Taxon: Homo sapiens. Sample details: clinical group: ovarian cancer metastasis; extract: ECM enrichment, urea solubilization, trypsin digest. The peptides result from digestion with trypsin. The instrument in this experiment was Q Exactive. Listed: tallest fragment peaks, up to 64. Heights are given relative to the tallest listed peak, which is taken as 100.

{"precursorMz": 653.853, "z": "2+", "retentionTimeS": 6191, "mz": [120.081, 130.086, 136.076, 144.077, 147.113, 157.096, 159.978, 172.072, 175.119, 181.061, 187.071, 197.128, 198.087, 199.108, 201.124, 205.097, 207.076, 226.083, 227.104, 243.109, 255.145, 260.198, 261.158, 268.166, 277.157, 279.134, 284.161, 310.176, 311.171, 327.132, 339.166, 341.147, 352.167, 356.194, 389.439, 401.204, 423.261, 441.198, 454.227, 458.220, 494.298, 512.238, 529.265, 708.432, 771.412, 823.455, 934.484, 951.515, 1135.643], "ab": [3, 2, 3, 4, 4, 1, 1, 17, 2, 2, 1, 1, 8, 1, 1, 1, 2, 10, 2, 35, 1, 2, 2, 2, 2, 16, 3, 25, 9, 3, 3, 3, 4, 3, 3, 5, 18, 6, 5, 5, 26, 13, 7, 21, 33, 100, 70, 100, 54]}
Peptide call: [Carbamyl]-QALQDTLALYK [0.85]
Modified residues: carbamylation on the N-terminus
Calculated monoisotopic mass: 1305.6929 Da
Cleavages seen: 9 of 10
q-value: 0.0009
Source protein: Spectrin beta chain, non-erythrocytic 1 (SPTBN1, Q01082)
Location: 843-853
Species: Homo sapiens
Precursor neutral mass: 1305.691 Da
Residues the ladder does not order: T6-L7
Assignments: y1-17 (130.09), imm. Y (136.08), a1 (144.08), y1 (147.11), b1 (172.07), b2-17 (226.08), b2 (243.11), LY internal (277.16), y2 (310.18), b3-17 (339.17), b3 (356.19), DTLA internal (401.20), y3 (423.26), y4 (494.30), y6 (708.43), y7 (823.46), y8-17 (934.48), y8 (951.52), y10 (1135.64)